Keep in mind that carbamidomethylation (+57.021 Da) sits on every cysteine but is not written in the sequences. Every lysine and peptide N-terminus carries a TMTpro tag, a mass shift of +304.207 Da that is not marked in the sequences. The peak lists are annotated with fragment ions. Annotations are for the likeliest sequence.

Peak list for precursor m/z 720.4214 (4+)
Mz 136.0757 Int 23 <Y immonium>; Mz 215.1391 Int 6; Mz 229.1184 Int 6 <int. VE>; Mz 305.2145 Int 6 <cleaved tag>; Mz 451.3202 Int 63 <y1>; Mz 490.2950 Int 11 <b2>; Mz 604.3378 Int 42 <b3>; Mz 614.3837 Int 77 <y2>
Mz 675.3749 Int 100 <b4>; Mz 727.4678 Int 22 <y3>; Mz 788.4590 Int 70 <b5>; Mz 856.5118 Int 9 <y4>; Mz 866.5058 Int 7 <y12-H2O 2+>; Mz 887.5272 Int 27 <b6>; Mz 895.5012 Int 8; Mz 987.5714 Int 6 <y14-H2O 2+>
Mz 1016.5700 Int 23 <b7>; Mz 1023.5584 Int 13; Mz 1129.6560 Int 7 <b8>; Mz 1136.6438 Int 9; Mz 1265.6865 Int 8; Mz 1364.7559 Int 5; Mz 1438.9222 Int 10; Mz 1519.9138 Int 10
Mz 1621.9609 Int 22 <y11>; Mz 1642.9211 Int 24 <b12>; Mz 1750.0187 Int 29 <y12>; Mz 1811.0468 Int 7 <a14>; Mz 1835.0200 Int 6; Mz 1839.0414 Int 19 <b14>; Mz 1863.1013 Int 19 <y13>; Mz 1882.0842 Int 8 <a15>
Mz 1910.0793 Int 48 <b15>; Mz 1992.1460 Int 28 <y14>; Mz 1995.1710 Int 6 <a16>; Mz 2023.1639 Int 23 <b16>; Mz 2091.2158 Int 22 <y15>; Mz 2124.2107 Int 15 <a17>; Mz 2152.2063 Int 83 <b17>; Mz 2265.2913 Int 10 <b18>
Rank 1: GQNALVELQTQRPVALELYK
Est. probability: 99%
Modified residues: only the fixed ones | Chemical formula: C117[13C]14H218N30[15N]4O37 | Calculated mass: 2877.6573 Da | Mass error: -0.3 ppm | Explained intensity: 92% | Bond coverage: 15 of 19 | Protein match: HBS1-like protein (Hbs1l, Q6AXM7) | Species: Rattus norvegicus | Neutral mass: 2877.656 Da | Stretches of unproven order: G1-Q2, T10-R12, P13-V14

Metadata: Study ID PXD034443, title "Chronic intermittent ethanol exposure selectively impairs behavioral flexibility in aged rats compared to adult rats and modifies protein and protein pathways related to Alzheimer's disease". The sample analysed here came from Rattus norvegicus. The sample: material: hippocampus; time: aged (70 weeks old at start); tmt mix: ethanol gavage and water gavage rats; fraction: 8. Protein cleavage by trypsin. What were the spectra measured on? Q Exactive HF.